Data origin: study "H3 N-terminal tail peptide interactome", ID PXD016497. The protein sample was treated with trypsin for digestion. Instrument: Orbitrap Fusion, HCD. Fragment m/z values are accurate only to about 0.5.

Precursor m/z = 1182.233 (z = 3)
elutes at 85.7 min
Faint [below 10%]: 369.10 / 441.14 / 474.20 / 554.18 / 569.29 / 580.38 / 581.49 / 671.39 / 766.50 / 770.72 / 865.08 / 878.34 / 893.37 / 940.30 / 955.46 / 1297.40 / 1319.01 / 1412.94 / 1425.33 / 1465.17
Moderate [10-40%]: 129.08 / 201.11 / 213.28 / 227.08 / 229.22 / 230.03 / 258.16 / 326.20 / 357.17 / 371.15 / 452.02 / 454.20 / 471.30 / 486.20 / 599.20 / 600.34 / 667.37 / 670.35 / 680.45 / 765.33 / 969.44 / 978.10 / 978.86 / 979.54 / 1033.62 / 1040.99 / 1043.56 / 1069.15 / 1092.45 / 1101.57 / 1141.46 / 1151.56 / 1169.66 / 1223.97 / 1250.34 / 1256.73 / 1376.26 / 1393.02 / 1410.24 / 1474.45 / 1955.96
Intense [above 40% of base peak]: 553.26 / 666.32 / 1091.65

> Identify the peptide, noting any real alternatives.
VEQELPVEQVLVPEPECSELEMDDHPVAQQK
Conf.: firm

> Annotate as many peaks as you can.
129.08 = y1-H2O; 201.11 = a2; 229.22 = b2; 258.16 = y2-NH3; 357.17 = b3; 474.20 = y4; 486.20 = b4; 599.20 = b5; 670.35 = y6; 671.39 = y6 M+1; 969.44 = y17-H2O(2+); 978.86 = y17(2+); 1091.65 = y19(2+); 1141.46 = y20(2+); 1151.56 = b10; 1297.40 = y11; 1425.33 = y25(2+); 1955.96 = y17

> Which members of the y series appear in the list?
y4, y6, y11, y17, y19, y20 and y25.

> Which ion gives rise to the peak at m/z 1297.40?
The peak at m/z 1297.40 belongs to y11, i.e. the last 11 residues (EMDDHPVAQQK), charge 1+.

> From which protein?
Uncharacterized protein LOC735156 isoform X1 (dlgap5.L, A0A8J1LF02), residues 465 to 495 (shared; other genes: 1).

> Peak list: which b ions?
b2, b3, b4, b5 and b10.